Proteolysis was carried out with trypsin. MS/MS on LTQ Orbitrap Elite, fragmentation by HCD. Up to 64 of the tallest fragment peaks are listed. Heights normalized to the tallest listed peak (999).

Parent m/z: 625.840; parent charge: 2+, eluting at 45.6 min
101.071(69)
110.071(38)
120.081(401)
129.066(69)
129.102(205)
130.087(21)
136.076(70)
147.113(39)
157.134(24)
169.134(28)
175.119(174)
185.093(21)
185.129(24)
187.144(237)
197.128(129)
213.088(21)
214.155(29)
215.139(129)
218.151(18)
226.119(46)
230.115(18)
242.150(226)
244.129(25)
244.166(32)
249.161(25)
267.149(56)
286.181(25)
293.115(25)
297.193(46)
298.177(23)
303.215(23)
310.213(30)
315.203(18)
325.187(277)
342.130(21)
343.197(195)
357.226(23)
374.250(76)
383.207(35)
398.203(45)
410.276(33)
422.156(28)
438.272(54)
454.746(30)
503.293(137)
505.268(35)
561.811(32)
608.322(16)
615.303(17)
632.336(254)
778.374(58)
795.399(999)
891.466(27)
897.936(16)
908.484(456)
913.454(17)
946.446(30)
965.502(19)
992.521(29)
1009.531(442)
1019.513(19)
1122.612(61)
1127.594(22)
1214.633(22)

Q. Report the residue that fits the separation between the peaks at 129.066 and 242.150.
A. Subtraction gives 113.084, which matches the residue mass of leucine or isoleucine (L/I) (113.084).

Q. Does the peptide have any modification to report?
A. No, none.

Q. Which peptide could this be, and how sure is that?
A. GALTIYEEAKR (99%)

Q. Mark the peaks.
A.
101.071,a2
129.066,b2
136.076,Y immonium
157.134,AL-CO internal
175.119,y1
185.129,AL internal
187.144,LT-CO internal
197.128,LT-H2O internal
214.155,a3
215.139,LT internal
242.150,b3
293.115,YE internal
303.215,y2
315.203,a4
325.187,b4-H2O
343.197,b4
357.226,y3-NH3
374.250,y3
398.203,y6²⁺
422.156,YEE internal
438.272,b5-H2O
454.746,y7²⁺
503.293,y4
505.268,y8²⁺
561.811,y9²⁺
632.336,y5
778.374,y6-NH3
795.399,y6
908.484,y7
1009.531,y8
1122.612,y9

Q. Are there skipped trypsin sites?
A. The peptide has 1, after K10.